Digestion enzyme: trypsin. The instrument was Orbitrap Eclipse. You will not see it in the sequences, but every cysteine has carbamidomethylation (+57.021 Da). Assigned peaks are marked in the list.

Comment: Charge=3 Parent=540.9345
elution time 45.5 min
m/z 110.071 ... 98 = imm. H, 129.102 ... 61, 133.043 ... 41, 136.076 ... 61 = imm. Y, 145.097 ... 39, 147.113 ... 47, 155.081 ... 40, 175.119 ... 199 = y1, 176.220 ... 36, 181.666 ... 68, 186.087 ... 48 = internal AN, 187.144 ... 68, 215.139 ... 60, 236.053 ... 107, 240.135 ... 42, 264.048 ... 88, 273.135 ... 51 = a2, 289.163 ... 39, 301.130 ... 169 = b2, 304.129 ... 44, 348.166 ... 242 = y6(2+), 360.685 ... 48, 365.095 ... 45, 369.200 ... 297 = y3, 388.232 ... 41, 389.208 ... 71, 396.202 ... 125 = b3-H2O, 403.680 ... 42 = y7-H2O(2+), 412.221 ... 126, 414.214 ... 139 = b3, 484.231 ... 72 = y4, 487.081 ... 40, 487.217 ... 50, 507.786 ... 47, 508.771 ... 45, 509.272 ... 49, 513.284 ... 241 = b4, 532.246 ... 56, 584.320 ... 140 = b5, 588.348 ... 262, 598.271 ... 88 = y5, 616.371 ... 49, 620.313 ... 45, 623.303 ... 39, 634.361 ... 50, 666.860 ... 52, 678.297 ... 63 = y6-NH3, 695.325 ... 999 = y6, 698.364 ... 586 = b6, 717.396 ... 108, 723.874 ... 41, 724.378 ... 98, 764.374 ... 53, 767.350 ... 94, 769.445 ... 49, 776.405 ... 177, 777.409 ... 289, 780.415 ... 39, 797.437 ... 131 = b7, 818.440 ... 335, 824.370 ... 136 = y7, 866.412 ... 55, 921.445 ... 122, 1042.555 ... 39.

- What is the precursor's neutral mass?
  Neutral mass = 3 × (m/z − 1.00728) = 1619.782 Da.

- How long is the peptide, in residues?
  Residues: 14.

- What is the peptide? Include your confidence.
  HYLVANVEPNDGHR
Assignment confidence: very strong

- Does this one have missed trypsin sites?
  No missed sites.